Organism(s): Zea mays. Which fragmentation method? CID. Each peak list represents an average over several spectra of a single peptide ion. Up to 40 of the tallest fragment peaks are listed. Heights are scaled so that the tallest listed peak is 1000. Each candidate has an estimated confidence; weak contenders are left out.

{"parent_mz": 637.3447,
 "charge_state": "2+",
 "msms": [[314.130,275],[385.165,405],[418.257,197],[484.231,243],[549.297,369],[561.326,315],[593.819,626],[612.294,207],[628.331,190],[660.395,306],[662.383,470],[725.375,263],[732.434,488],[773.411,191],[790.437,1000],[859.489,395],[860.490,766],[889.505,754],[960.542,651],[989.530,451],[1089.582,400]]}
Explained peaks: 418.257 y4, 549.297 y5 +M, 662.383 y6 +L, 790.437 y7 +Q, 889.505 y8 +V, 960.542 y9 +A, 1089.582 y10 +E, 593.819 y11++ +P, 314.130 b3 +SPE, 385.165 b4 +A, 484.231 b5 +V, 612.294 b6 +Q, 725.375 b7 +L, 773.411 y7-NH3, 628.331 prec-H2O++
Best hit: SPEAVQLMASIK
Reliability: secure, 99%
Modified residues: none; Matched intensity: 70%; Order not fixed by the main ion series: A9-K12